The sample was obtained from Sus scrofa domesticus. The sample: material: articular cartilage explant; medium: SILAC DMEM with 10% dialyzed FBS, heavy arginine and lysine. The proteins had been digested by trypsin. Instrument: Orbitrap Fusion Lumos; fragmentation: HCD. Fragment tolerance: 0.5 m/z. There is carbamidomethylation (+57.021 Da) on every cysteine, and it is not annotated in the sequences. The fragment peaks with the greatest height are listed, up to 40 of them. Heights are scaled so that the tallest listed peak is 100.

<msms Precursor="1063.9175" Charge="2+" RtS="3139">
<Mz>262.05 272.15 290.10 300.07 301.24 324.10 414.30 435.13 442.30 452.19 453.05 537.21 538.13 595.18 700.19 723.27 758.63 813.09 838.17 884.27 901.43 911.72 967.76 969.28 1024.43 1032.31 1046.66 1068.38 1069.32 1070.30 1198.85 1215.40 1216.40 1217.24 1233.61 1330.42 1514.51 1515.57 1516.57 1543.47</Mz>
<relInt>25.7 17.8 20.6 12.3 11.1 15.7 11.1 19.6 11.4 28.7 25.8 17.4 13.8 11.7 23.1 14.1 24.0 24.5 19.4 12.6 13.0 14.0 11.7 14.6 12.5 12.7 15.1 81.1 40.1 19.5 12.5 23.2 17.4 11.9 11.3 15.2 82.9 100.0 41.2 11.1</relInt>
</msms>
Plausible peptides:
  ECYCPSDFPSALYCDSR	high
Elemental formula: C89H127N23O32S3
Theoretical neutral mass: 2125.8180 Da
Explained intensity: 47%
Bond coverage: 9 of 16
Source protein: Proline and arginine rich end leucine rich repeat protein (PRELP, A0A8D0N186)
Residues whose order the peaks leave open: E1-C2, Y3-C4, P5-S6, P9-S10, C14-R17
Fragment matches: y13 (1514.51), y9 (1068.38), y9 13C (1069.32), y2 or a2 (262.05), y6 (813.09), y10 (1215.40), y5 (700.19), b2 (290.10), b3-H2O (435.13), b2-H2O (272.15), y10 13C (1216.40), y4 (537.21), y11 (1330.42), y7 (884.27), b4-H2O (595.18)